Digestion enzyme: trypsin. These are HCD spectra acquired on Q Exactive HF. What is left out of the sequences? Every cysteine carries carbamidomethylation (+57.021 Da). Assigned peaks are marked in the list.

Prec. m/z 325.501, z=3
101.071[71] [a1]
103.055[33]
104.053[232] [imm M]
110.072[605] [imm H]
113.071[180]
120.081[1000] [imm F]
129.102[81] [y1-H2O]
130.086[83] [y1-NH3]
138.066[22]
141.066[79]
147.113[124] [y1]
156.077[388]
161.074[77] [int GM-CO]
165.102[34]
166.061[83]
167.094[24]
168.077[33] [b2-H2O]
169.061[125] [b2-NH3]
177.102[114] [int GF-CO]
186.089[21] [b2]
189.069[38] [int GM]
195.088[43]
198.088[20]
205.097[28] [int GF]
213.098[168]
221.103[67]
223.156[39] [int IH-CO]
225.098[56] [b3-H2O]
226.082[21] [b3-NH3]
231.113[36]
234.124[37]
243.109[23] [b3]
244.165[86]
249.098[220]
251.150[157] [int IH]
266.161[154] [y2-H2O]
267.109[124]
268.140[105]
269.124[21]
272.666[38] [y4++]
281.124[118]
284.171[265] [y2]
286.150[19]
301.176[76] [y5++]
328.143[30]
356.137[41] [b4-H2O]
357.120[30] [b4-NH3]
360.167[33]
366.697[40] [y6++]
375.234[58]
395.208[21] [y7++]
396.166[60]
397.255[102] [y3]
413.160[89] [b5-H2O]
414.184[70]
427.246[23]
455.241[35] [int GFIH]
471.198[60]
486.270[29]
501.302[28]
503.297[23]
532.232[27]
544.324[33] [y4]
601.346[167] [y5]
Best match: QGGMGFIHK
Confidence in the match: 99%
Mods: none
Molecular formula: C43H67N13O11S
Monoisotopic mass: 973.4804 Da
Intensity explained: 63%
Cleavages seen: 7 of 8